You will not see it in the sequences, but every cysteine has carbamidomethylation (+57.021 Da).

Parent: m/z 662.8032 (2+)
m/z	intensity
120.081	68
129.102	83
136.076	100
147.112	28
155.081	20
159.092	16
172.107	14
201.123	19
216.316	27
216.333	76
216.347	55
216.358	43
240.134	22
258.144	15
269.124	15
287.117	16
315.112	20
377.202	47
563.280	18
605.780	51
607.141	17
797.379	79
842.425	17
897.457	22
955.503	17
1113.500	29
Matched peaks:
| m/z | ion |
|---|---|
| 147.112 | y1 |
| 377.202 | y3 |
| 563.280 | y4 |
| 797.379 | y6 |
| 1113.500 | y9 |
| 605.780 | y10++ |
| 269.124 | b4 |
| 129.102 | y1-H2O |
| 258.144 | y2-H2O |
| 315.112 | int PGC |
| 120.081 | imm. F |
| 159.092 | imm. W |
Proposed sequence: GGPGCVSFWTEK
How sure: near certain
Formula: C59H85N15O18S; Precursor error: +0.1 ppm; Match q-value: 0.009

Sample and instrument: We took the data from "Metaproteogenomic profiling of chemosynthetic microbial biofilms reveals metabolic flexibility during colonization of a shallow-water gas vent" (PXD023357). Experimental condition: organism: microbial mat metagenome (Epsilon- and Gammaproteobacteria); material: filamentous microbial biofilm; setting: shallow-water marine gas vent, about 3 m depth; extract: total protein, Laemmli buffer and urea, in-gel trypsin digest; method: label-free nanoLC-MS/MS, C18, Q Exactive HF, data-dependent acquisition. Cleaved with trypsin.